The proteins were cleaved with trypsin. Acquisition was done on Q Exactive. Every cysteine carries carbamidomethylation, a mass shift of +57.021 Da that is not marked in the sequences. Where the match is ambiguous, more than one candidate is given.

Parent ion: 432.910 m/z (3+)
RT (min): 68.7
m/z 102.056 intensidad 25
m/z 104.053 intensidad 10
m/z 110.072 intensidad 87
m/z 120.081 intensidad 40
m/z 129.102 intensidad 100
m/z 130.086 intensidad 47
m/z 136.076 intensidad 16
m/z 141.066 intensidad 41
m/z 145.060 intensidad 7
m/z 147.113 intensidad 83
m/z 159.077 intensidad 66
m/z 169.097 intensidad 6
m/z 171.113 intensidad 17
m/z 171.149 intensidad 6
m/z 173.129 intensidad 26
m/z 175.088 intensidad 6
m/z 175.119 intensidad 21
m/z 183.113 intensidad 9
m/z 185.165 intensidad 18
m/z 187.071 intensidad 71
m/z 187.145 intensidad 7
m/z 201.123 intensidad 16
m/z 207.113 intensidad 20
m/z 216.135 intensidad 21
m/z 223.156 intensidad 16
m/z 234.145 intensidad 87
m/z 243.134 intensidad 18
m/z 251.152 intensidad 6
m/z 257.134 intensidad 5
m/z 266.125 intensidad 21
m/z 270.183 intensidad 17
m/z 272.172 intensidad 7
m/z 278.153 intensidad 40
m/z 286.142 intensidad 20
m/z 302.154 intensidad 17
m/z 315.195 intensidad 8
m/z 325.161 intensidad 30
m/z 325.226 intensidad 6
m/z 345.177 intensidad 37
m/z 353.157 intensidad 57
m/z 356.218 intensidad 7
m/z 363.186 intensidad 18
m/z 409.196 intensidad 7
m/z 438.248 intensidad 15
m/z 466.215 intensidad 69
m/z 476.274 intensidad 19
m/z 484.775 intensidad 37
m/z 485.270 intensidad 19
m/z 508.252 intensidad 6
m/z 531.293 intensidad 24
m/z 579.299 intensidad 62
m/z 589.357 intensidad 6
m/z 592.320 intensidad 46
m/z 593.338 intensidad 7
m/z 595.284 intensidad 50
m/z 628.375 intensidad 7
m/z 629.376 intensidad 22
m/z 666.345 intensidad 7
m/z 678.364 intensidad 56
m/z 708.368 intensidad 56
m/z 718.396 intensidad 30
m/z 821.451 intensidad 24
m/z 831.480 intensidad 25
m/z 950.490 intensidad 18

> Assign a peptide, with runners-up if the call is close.
ISGAHIEIIESK 99%

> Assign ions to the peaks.
imm(E) 102.056, imm(H) 110.072, y1-H2O 129.102, y1-NH3 130.086, y1 147.113, a2 173.129, b2-H2O 183.113, b2 201.123, y2-H2O 216.135, y2 234.145, int GAH 266.125, y3-H2O 345.177, int SGAH 353.157, int IEI 356.218, y3 363.186, y4 476.274, y8 2+ 484.775, y5 589.357, y11 2+ 592.320, b7 708.368, y6 718.396, b8 821.451, y7 831.480

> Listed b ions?
b2, b7 and b8.

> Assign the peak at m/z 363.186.
The ion at m/z 363.186 is y3, corresponding to the last 3 residues (ESK), charge 1+.